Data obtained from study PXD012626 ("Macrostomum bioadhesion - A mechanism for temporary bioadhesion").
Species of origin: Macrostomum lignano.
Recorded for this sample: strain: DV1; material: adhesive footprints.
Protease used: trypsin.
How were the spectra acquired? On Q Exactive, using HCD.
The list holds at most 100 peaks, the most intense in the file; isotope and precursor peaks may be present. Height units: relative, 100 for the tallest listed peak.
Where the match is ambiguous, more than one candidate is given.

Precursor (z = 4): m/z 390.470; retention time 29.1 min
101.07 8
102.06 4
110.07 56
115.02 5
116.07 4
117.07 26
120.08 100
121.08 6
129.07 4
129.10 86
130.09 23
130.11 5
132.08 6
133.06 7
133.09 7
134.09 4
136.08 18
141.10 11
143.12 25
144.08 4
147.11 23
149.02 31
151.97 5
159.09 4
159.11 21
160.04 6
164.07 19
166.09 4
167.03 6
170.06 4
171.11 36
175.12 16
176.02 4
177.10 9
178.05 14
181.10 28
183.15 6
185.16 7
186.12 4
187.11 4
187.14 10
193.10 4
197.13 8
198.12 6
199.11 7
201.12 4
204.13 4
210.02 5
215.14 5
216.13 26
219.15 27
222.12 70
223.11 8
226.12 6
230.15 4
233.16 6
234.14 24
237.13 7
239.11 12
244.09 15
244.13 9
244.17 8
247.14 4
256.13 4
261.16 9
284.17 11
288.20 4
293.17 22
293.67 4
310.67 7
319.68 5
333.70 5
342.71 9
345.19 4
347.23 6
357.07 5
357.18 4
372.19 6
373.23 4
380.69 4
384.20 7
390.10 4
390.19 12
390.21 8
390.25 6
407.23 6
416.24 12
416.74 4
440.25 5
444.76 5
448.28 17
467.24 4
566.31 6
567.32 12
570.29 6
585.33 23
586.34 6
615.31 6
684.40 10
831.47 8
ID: [+57.0215]-SVKDQIFVHTISK - 0.60; else SVK[+57.0215]DQIFVHTISK - 0.05
Too few site-determining ions to place the modification firmly.
Fragment annotation for the leading candidate:
Q immonium 101.07
H immonium 110.07
a1 117.07
F immonium 120.08
F immonium isotope 121.08
y1-H2O 129.10
y1-NH3 130.09
y1-H2O isotope 130.11
y1 147.11
a2 216.13
b2-H2O 226.12
y2 234.14
b2 244.13
y5-H2O++ 284.17
y5++ 293.17
y5++ isotope 293.67
y6-H2O++ 333.70
y6++ 342.71
y3 347.23
int(DQI) 357.18
int(KDQ) 372.19
int(FVH) 384.20
y7-H2O++ 407.23
y7++ 416.24
y7++ isotope 416.74
y4 448.28
y5-H2O 567.32
y5 585.33
y5 isotope 586.34
b5 615.31
y6 684.40
y7 831.47